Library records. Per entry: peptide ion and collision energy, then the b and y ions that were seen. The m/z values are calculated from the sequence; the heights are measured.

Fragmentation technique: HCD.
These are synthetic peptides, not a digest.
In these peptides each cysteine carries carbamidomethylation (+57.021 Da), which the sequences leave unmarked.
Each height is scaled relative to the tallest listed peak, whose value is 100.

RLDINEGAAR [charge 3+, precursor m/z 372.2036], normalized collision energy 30
159.100 [2] = y3^2
175.119 [30] = y1
246.156 [37] = y2
270.192 [7] = b2
317.193 [22] = y3
374.215 [45] = y4
385.219 [100] = b3
498.303 [25] = b4
503.257 [17] = y5
612.346 [22] = b5
617.300 [4] = y6

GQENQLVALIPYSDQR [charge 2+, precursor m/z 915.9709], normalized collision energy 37
175.119 [13] = y1
186.087 [16] = b2
303.178 [96] = y2
315.130 [7] = b3
418.204 [3] = y3
429.173 [7] = b4
505.237 [4] = y4
557.231 [6] = b5
668.300 [2] = y5
670.315 [4] = b6
765.353 [100] = y6
769.384 [1] = b7
840.421 [1] = b8
878.437 [25] = y7
991.521 [22] = y8
1062.558 [50] = y9
1161.626 [37] = y10
1274.710 [15] = y11
1402.769 [2] = y12
1516.812 [1] = y13

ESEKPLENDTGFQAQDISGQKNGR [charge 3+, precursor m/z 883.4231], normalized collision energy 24
346.124 [7] = b3
346.183 [7] = y3
430.241 [21] = y8^2
474.219 [7] = b4
587.302 [7] = y11^2
659.358 [14] = y6
746.390 [29] = y7
803.900 [14] = y15^2
859.474 [14] = y8
918.435 [14] = y17^2
974.501 [14] = y9
982.956 [7] = y18^2
1088.025 [100] = y20^2
1102.560 [7] = y10
1173.597 [7] = y11

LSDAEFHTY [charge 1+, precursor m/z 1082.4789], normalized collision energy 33
201.123 [3] = b2
283.129 [14] = y2
316.150 [17] = b3
387.187 [13] = b4
420.188 [100] = y3
516.230 [33] = b5
567.256 [32] = y4
663.298 [21] = b6
696.299 [9] = y5
767.336 [14] = y6
800.357 [83] = b7
882.363 [8] = y7
901.405 [44] = b8
969.395 [6] = y8

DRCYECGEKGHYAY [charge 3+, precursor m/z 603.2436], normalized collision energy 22
182.081 [22] = y1
253.118 [30] = y2
362.640 [3] = b5^2
416.182 [8] = y3
442.655 [3] = b6^2
542.729 [19] = y9^2
595.229 [3] = b4
696.775 [100] = b11^2
724.272 [14] = b5
778.306 [51] = b12^2
813.825 [30] = b13^2
1070.367 [3] = b8

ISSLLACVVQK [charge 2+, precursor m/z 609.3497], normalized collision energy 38
147.113 [18] = y1
201.123 [56] = b2
275.171 [40] = y2
288.155 [40] = b3
374.240 [54] = y3
401.239 [15] = b4
473.308 [21] = y4
633.339 [45] = y5
704.376 [100] = y6
817.460 [65] = y7
930.544 [12] = y8
1017.576 [21] = y9
1104.608 [24] = y10

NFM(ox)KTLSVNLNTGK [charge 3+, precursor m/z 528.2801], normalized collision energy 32
147.113 [16] = y1
204.134 [12] = y2
262.119 [11] = b2
305.182 [28] = y3
409.154 [8] = b3
419.225 [38] = y4
532.309 [37] = y5
537.249 [2] = b4
587.843 [4] = y11^2
638.297 [12] = b5
646.352 [100] = y6
661.361 [15] = y12^2
734.895 [8] = y13^2
745.420 [21] = y7
751.381 [4] = b6
832.452 [42] = y8
838.413 [12] = b7
945.536 [14] = y9
1046.584 [10] = y10

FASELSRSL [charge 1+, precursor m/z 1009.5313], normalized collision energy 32
219.113 [22] = b2
219.134 [7] = y2
306.145 [21] = b3
375.235 [12] = y3
435.187 [54] = b4
462.267 [28] = y4
548.271 [21] = b5
575.351 [91] = y5
635.304 [13] = b6
704.394 [7] = y6
791.405 [100] = b7
862.463 [12] = y8
878.437 [34] = b8